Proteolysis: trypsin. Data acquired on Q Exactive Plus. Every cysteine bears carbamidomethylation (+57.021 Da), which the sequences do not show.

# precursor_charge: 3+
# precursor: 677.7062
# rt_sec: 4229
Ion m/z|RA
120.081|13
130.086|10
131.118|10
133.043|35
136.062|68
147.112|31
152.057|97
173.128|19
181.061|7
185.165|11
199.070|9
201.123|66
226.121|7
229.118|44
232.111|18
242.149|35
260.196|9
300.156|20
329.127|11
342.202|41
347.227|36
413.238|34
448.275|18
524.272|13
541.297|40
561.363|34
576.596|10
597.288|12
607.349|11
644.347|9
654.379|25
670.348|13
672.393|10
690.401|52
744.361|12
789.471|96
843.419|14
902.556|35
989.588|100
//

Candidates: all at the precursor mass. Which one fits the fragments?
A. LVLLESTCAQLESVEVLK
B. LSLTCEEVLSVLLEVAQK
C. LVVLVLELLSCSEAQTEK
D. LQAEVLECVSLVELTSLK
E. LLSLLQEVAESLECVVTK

The peptide is LQAEVLECVSLVELTSLK (D). Count the b and y ions that match: 2 for A, 2 for B, 1 for C, 12 for D and 2 for E.

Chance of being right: 0.99
Marked peaks:
130.086  y1-NH3+
133.043  Imm-C(cam)
147.112  y1+
173.128  internal-SL-CO
201.123  internal-SL
229.118  internal-EV
242.149  b2+
260.196  y2+
300.156  internal-AEV
342.202  internal-EVL
347.227  y3+
413.238  internal-AEVL
448.275  y4+
524.272  b5-NH3+
541.297  b5+
561.363  y5+
654.379  b6+
672.393  y6-H2O+
690.401  y6+
789.471  y7+
902.556  y8+
989.588  y9+